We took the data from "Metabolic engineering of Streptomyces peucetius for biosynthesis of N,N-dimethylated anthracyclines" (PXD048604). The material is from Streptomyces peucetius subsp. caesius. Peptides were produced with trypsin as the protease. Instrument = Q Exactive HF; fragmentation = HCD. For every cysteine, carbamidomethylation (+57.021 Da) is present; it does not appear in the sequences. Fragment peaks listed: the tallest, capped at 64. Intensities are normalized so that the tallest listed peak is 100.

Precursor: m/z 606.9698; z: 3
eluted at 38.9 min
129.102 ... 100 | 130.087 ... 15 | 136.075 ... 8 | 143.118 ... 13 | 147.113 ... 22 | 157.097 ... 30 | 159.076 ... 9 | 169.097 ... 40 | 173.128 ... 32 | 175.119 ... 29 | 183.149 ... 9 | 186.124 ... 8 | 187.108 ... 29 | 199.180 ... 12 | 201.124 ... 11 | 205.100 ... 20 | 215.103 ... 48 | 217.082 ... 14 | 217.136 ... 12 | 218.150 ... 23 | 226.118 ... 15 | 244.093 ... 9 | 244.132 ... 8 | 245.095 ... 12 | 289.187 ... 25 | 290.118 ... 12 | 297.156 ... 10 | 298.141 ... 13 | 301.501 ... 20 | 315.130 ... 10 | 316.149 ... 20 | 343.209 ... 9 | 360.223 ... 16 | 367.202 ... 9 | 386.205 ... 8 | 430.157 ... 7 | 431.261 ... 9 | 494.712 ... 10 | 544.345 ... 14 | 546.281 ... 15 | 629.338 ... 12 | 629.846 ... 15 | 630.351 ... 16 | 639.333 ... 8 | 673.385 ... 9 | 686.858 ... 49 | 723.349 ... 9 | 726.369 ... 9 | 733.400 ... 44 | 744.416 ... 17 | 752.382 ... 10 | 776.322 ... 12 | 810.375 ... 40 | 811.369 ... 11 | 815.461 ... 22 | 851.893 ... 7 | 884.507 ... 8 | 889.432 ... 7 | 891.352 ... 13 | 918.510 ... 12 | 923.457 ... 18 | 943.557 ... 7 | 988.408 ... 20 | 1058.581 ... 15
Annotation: {"147.113": "y1+", "218.150": "y2+", "289.187": "y3+", "360.223": "y4+", "431.261": "y5+", "544.345": "y6+", "673.385": "y7+", "744.416": "y8+", "815.461": "y9+", "943.557": "y10+", "1058.581": "y11+", "629.338": "y14++", "686.858": "y15++", "752.382": "y16++", "215.103": "b2+", "316.149": "b3+", "129.102": "y1-H2O+", "130.087": "y1-NH3+", "201.124": "y2-NH3+", "851.893": "y18-NH3++", "298.141": "b3-H2O+", "187.108": "a2+", "244.093": "internal DGA", "315.130": "internal DGAA", "386.205": "internal AADK"}
Candidate: VDTMDGAADKAAELAAAAK [99%]
Modified residues: none
Theoretical neutral mass: 1817.8829 Da
Mass error: +2.5 ppm
Bonds covered: 15 of 18
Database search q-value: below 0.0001
Source protein: Succinate--CoA ligase [ADP-forming] subunit beta (sucC, A0ABY6IA98)
Species: Streptomyces peucetius